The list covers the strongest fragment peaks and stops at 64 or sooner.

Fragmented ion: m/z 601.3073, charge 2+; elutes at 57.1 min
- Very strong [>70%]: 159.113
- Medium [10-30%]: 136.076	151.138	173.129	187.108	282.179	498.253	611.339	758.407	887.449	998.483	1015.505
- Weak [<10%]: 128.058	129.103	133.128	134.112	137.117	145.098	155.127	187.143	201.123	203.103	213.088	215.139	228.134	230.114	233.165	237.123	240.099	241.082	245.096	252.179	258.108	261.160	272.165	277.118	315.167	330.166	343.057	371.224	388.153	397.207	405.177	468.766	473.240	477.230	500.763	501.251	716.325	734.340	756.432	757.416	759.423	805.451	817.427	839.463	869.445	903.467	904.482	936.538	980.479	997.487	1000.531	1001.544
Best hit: SVQEFLTDMK(+4.03)
Estimated confidence: confident, 99%
PTMs: a SILAC label on K10 | Molecular formula: C52H80[2H]4N12O18S | Error: +0.2 ppm | Intensity explained: 65% | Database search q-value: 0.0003 | Order taken from the database: S1-V2
Fragment matches:
y1-H2O: 133.128
y1-NH3: 134.112
y1: 151.138
a2: 159.113
b2: 187.108
internal LT-CO: 187.143
internal LT: 215.139
internal VQ: 228.134
internal QE-CO: 230.114
internal FL-CO: 233.165
internal QE-H2O: 240.099
internal QE: 258.108
internal FL: 261.160
internal EF: 277.118
y2: 282.179
b3: 315.167
internal LTD: 330.166
y3: 397.207
internal QEF: 405.177
y4: 498.253
y5: 611.339
y6: 758.407
y7-H2O: 869.445
y7: 887.449
y8-NH3: 998.483
y8: 1015.505

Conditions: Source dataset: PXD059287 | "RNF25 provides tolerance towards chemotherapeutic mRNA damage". The sample material stems from Homo sapiens. The sample: strain: HAP1; material: cells; dose: 5 µM; time: 4 hours; extract: diGly (ubiquitin remnant) peptide enrichment. Proteolysis was carried out with trypsin. The instrument in this experiment was Q Exactive Plus; ions were fragmented by HCD.